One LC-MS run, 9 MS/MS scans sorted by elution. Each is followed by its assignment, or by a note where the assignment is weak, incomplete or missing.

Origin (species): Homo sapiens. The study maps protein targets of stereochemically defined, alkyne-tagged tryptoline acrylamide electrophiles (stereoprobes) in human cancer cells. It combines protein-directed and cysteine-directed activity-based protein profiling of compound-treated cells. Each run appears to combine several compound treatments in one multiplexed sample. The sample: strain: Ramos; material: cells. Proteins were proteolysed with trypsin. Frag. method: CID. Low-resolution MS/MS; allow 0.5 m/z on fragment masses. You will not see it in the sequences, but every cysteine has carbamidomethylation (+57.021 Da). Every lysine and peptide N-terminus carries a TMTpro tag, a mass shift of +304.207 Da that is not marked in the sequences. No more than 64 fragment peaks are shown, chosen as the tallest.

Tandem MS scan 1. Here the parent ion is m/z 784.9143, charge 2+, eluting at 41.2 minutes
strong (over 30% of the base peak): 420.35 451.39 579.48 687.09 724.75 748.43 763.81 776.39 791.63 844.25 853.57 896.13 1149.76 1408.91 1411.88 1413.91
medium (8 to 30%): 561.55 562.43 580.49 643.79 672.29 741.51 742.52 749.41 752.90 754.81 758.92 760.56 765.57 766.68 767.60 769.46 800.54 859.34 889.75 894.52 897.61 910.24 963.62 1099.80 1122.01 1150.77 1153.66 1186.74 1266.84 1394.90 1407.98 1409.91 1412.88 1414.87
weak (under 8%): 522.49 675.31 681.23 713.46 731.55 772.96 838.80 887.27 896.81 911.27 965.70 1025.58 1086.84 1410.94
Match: DWYQQQLQR
How sure: strong, 90%
Formula: C64[13C]7H106N18[15N]2O20 | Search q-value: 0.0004 | Order not fixed by the main ion series: none
Fragment matches: y(8) at 1149.76, b(1) at 420.35, prec-H2O²⁺ at 776.39, b(3) at 769.46, y(8) isotope at 1150.77, y(7) at 963.62, b(4) at 897.61, y(6) at 800.54, b(8) at 1394.90, y(5) at 672.29, a(3) at 741.51, b(6) at 1153.66, b(7) at 1266.84, b(5) at 1025.58

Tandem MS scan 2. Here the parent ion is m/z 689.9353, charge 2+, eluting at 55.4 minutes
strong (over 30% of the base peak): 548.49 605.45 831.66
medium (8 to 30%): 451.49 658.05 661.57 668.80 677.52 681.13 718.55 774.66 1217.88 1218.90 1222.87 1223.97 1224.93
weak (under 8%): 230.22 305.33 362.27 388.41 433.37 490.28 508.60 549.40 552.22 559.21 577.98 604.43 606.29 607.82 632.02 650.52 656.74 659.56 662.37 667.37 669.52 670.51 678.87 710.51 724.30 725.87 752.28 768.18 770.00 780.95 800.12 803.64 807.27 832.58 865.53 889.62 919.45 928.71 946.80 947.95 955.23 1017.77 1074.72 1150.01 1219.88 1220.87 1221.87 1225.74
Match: GAGDLLPK
How sure: very strong, 99%
Formula: C50[13C]14H109N11[15N]4O17 | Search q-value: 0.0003 | Order not fixed by the main ion series: none
Fragment matches: y(2) at 548.49, b(6) at 831.66, b(4) at 605.45, y(4) at 774.66, b(5) at 718.55, y(3) at 661.57, prec-H2O²⁺ at 681.13, y(1) at 451.49, b(6) isotope at 832.58, y(2) isotope at 549.40, b(4) isotope at 606.29, a(6) at 803.64, y(6) at 946.80, y(7) at 1017.77, y(6) isotope at 947.95, b(2) at 433.37, b(3) at 490.28, b(1) at 362.27, y(5) at 889.62

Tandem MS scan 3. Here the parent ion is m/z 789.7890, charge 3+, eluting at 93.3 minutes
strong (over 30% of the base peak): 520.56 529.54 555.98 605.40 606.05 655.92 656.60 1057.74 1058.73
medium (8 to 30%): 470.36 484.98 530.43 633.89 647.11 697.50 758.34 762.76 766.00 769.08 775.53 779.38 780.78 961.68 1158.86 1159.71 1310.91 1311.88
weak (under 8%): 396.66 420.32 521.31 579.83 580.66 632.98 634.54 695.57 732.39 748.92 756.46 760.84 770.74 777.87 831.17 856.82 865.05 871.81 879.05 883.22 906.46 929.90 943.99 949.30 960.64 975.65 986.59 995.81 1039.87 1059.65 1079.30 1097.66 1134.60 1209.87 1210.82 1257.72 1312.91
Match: IGPPAVEAAVTPPAPPQPTPR
How sure: strong, 90%
Formula: C102[13C]7H176N26[15N]2O30 | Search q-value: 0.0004 | Order not fixed by the main ion series: G2-E7, P13-Q17, P18-R21
Fragment matches: y(10)²⁺ at 529.54, y(10) at 1057.74, b(9)²⁺ at 555.98, b(11)²⁺ at 655.92, y(10) isotope at 1058.73, b(10)²⁺ at 605.40, b(8)²⁺ or y(10)-H2O²⁺ at 520.56, b(11) at 1310.91, b(11) isotope at 1311.88, y(11) at 1158.86, y(4) at 470.36, y(11) isotope at 1159.71, b(7)²⁺ at 484.98, b(11)-H2O²⁺ at 647.11, y(7)-NH3 at 775.53, y(9) at 960.64, b(10) at 1209.87, y(20)²⁺ at 975.65, b(10) isotope at 1210.82, y(12) at 1257.72

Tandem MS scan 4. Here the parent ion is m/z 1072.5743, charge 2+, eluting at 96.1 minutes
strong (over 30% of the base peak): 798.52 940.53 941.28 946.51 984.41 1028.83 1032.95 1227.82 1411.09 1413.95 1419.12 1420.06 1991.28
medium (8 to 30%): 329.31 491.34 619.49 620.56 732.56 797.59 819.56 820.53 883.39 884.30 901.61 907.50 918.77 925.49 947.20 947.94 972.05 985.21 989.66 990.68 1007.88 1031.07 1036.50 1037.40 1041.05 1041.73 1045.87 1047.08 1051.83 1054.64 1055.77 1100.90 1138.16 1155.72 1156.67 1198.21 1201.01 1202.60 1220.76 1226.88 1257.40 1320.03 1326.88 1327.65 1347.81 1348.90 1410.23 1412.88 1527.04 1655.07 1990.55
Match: WQLSVATEQPELEGPR
How sure: very strong, 99%
Formula: C89[13C]7H151N23[15N]2O30 | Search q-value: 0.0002 | Order not fixed by the main ion series: P10-E13, G14-R16
Fragment matches: y(13) at 1412.88, b(5) at 918.77, y(7) at 797.59, y(8) at 925.49, y(10) at 1155.72, b(1) at 491.34, y(11) at 1226.88, b(9) at 1347.81, b(5)-NH3 at 901.61, b(9) isotope at 1348.90, b(2) at 619.49, b(3) at 732.56, y(3) at 329.31, b(4) at 819.56, b(6) at 989.66, y(9) at 1054.64, y(8)-H2O at 907.50

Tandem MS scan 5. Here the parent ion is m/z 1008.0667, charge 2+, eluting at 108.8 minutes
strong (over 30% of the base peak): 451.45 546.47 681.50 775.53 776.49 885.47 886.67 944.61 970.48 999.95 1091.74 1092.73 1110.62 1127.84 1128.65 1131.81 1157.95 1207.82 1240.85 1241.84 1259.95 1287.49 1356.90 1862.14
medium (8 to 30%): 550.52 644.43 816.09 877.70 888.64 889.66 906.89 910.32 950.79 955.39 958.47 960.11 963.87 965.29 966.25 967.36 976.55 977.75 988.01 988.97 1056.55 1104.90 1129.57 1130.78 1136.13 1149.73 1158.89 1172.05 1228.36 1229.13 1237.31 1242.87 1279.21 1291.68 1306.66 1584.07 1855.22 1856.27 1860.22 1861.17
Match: QNLDLLEQLQVANGR
How sure: strong, 90%
Formula: C80[13C]7H148N24[15N]2O28 | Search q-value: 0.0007 | Order not fixed by the main ion series: Q1-D4, L6-E7, Q8-L9, Q10-R15
Fragment matches: b(4) at 775.53, y(10) at 1127.84, y(11) at 1240.85, y(8) at 885.47, y(10) isotope at 1128.65, b(4) isotope at 776.49, b(5) at 888.64, b(7) at 1130.78, y(6) at 644.43

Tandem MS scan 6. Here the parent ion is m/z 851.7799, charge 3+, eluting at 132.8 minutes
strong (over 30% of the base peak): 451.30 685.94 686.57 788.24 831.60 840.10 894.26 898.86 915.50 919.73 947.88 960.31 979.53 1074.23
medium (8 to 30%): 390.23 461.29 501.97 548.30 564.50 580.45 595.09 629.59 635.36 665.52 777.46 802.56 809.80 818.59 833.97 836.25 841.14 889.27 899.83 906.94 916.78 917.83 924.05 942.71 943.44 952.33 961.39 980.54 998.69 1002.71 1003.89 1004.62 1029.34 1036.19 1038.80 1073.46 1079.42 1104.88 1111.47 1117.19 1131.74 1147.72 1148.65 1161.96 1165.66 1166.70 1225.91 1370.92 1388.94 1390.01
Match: VALDVLSEGSIWSQESSAGTGR
How sure: strong, 90%
Formula: C103[13C]7H178N28[15N]2O39 | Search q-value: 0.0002 | Order not fixed by the main ion series: V1-V5, G9-I11, Q14-E15, G21-R22
Fragment matches: b(15)²⁺ at 960.31, b(11)-H2O²⁺ at 685.94, b(6) at 915.50, b(12)²⁺ at 788.24, y(10) at 979.53, b(13)²⁺ at 831.60, y(11) at 1165.66, b(20)²⁺ at 1161.96, b(16)²⁺ at 1003.89, y(4) at 390.23, y(6) at 548.30, b(19)²⁺ at 1111.47, y(7) at 635.36, y(10) isotope at 980.54, y(11) isotope at 1166.70, y(5) at 461.29, b(11) at 1388.94, b(11) isotope at 1390.01, b(5) at 802.56, b(7) at 1002.71, b(8) at 1131.74

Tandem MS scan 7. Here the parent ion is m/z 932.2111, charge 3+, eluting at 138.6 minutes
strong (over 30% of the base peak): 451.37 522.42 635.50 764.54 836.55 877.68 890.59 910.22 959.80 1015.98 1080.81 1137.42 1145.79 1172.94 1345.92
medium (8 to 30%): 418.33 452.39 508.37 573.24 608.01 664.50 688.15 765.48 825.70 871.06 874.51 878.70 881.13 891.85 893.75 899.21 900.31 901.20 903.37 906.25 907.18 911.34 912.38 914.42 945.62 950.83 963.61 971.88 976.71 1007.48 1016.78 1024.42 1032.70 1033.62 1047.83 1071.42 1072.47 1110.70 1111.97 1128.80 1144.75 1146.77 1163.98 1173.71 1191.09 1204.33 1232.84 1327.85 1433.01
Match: LSTTEPVISISSNNAVIELAK
How sure: very strong, 99%
Formula: C111[13C]14H214N26[15N]4O40 | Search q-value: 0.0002 | Order not fixed by the main ion series: S2-E5, P6-V7, S11-N14
Fragment matches: b(15)²⁺ at 910.22, y(1) at 451.37, b(20)²⁺ at 1172.94, b(16)²⁺ at 959.80, b(19)²⁺ at 1137.42, y(5) at 877.68, y(4) at 764.54, b(8) or y(19)²⁺ at 1145.79, y(2) at 522.42, b(5) at 836.55, b(17)²⁺ at 1015.98, y(3) at 635.50, b(18)²⁺ at 1080.81, b(10) at 1345.92, b(16)-H2O²⁺ at 950.83, b(7) at 1032.70, y(6) at 976.71, y(8)-NH3 at 1144.75, b(14)²⁺ at 874.51, y(4) isotope at 765.48, y(7) at 1047.83, y(5) isotope at 878.70, y(1) isotope at 452.39, b(10)-H2O at 1327.85, b(10)-H2O²⁺ at 664.50, y(13)²⁺ at 825.70, b(9) at 1232.84, b(7) isotope at 1033.62, b(1) at 418.33

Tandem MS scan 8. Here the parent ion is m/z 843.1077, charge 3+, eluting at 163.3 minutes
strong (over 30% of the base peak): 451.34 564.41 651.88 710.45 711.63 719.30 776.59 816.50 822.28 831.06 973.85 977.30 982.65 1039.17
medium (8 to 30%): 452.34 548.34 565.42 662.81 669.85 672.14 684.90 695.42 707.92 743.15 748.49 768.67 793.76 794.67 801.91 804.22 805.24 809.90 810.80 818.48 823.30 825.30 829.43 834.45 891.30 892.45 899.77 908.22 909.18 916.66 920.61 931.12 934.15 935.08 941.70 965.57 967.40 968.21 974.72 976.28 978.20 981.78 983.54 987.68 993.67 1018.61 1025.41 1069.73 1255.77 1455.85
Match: EYLPEGDFSIMTEM[Oxidation]LK
How sure: moderate, 65%
Next best: EYLPEGDFSIM[Oxidation]TEMLK (very weak, 35%)
The peaks do not settle the modification site.
Fragment matches (best match): y(1) at 451.34, b(3) or y(9)²⁺ at 710.45, b(15)²⁺ at 1039.17, b(14)²⁺ at 982.65, b(14)-H2O²⁺ at 973.85, y(2) at 564.41, b(10)-H2O²⁺ at 719.30, y(5) at 941.70, b(10) at 1455.85, b(6) at 993.67, b(9)²⁺ at 672.14, y(2) isotope at 565.42, y(1) isotope at 452.34, b(8) at 1255.77

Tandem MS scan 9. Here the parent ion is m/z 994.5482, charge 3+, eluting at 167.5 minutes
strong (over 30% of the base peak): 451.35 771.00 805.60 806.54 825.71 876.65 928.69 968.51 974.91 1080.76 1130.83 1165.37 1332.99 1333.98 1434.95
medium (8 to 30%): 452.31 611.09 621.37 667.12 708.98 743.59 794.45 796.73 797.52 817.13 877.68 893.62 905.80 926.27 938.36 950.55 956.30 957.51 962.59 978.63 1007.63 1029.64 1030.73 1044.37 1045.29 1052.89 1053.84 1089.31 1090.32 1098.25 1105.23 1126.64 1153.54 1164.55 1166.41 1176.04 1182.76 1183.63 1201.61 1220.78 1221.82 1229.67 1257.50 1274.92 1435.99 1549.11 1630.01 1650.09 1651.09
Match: NFEVVDLVDVNTPDLMAPVSAK
How sure: strong, 90%
Formula: C121[13C]14H219N27[15N]4O41S | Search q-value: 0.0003 | Order not fixed by the main ion series: N1-V4, D6-V8, D9-V10, N11-T12, P13-L15, P18-A21
Fragment matches: y(5) at 805.60, b(12)²⁺ at 825.71, y(6) at 876.65, y(1) at 451.35, y(10) at 1332.99, b(10) at 1434.95, y(10) isotope at 1333.98, y(5) isotope at 806.54, b(8) at 1220.78, b(17)²⁺ at 1089.31, y(6) isotope at 877.68, b(5) at 893.62, b(8)²⁺ at 611.09, y(10)²⁺ at 667.12, b(16)²⁺ at 1053.84, b(10) isotope at 1435.99, b(8) isotope at 1221.82, b(12) isotope at 1651.09, y(13)-NH3 at 1630.01, y(7) at 1007.63, b(12) at 1650.09, b(4) at 794.45, y(1) isotope at 452.31